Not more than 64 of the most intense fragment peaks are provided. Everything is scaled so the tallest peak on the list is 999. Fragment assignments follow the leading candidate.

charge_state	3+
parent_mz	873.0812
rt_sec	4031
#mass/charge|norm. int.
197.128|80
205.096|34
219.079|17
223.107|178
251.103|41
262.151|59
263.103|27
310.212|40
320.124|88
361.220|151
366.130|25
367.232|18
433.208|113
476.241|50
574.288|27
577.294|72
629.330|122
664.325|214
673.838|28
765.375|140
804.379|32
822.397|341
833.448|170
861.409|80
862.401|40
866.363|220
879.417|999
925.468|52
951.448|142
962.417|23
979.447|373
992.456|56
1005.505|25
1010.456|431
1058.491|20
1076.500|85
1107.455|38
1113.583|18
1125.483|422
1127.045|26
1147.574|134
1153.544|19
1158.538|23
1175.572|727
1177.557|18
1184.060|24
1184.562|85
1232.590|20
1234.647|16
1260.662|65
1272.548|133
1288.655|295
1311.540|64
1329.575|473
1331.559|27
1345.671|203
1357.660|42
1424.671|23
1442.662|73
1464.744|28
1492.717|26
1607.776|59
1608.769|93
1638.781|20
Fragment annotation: 262.151: y2; 361.220: y3; 577.294: y5; 664.325: y6; 765.375: y7; 822.397: y8; 879.417: y9; 1010.456: y10; 1125.483: y11; 1272.548: y12; 1329.575: y13; 1442.662: y14; 1638.781: y16; 1184.060: y22(2+); 251.103: b2; 366.130: b3; 866.363: b7; 979.447: b8; 1076.500: b9; 1175.572: b10; 1288.655: b11; 1345.671: b12; 1607.776: b14; 861.409: y9-18; 962.417: b8-17; 1058.491: b9-18; 1158.538: b10-17; 223.107: a2; 951.448: a8; 1147.574: a10; 1260.662: a11; 197.128: internal-PV; 205.096: internal-GF; 263.103: internal-FD; 310.212: internal-IPV; 320.124: internal-GFD; 367.232: internal-PVIG; 433.208: internal-IGFD; 629.330: internal-PVIGFD; 1608.769: b14 iso1
Possible peptides:
#1 SYDENTRIPVIGFDMGGTSTDVSR - 0.99
Chemical formula: C110H173N31O41S
Monoisotopic mass: 2616.2126 Da
Intensity explained: 88%
Bonds covered: 17 of 23
Protein match: 5-oxoprolinase (SMACR_03136, A0A8S8ZXX1)
Protein's organism: Sordaria macrospora
Measured neutral mass: 2616.222 Da

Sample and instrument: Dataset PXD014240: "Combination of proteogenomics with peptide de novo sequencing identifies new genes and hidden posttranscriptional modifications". Origin (species): Sordaria macrospora. The sample: strain: R19027 (wild type); genotype: wild type; genome: PRJNA391581; material: mycelium; time: 7 days; medium: BMM liquid medium; method: trypsin digestion, pH 8. The enzyme used for digestion was trypsin.